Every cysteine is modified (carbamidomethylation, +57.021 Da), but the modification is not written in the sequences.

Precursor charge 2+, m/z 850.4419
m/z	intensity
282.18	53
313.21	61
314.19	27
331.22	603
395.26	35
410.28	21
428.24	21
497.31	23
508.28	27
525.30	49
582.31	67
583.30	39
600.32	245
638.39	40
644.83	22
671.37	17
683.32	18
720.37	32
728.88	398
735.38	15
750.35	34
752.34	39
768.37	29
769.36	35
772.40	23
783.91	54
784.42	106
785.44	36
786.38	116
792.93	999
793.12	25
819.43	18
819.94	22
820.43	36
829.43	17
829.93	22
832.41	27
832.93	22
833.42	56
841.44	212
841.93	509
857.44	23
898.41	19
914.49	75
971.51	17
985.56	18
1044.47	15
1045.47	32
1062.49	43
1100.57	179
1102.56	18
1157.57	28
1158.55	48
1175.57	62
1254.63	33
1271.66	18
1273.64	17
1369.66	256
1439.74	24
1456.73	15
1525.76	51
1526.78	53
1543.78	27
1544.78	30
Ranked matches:
  DKPAILFEGEPGDRR (secure)
Modified residues: none
Elemental formula: C74H118N22O24
Theoretical neutral mass: 1698.8689 Da
Precursor error: +0.2 ppm
Intensity explained: 90%
Bonds covered: 12 of 14
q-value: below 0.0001
Source protein: Acetyl-coenzyme A synthetase (acsA, Q1D984)
Species: Myxococcus xanthus
Measured neutral mass: 1698.869 Da
Labelled peaks:
m/z 282.18: internal-PAI
m/z 313.21: y(2)-H2O
m/z 314.19: y(2)-NH3
m/z 331.22: y(2)
m/z 395.26: internal-PAIL
m/z 410.28: internal-KPAI
m/z 428.24: y(3)-H2O
m/z 497.31: a(5)
m/z 508.28: b(5)-NH3
m/z 525.30: b(5)
m/z 582.31: y(5)-H2O
m/z 583.30: y(5)-NH3
m/z 600.32: y(5)
m/z 638.39: b(6)
m/z 644.83: y(11)(2+)
m/z 671.37: internal-PAILFE
m/z 720.37: y(13)-NH3(2+)
m/z 728.88: y(13)(2+)
m/z 768.37: y(7)-H2O
m/z 769.36: y(7)-NH3
m/z 783.91: y(14)-H2O(2+)
m/z 784.42: y(14)-NH3(2+)
m/z 785.44: b(7)
m/z 786.38: y(7)
m/z 792.93: y(14)(2+)
m/z 841.44: parent-H2O(2+)
m/z 841.93: parent-NH3(2+)
m/z 898.41: y(8)-NH3
m/z 914.49: b(8)
m/z 971.51: b(9)
m/z 1044.47: y(9)-H2O
m/z 1045.47: y(9)-NH3
m/z 1062.49: y(9)
m/z 1100.57: b(10)
m/z 1157.57: y(10)-H2O
m/z 1158.55: y(10)-NH3
m/z 1175.57: y(10)
m/z 1254.63: b(12)
m/z 1369.66: b(13)
m/z 1439.74: y(13)-NH3
m/z 1456.73: y(13)
m/z 1525.76: b(14)
m/z 1526.78: b(14) isotope

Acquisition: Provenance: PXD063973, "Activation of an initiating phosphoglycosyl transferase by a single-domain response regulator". Species sampled: Myxococcus xanthus DK 1622. Recorded for this sample: strain: DK1622 background; material: cells. Enzymatic digestion was performed using trypsin. Spectra were acquired by HCD fragmentation; the instrument was Orbitrap Exploris 480.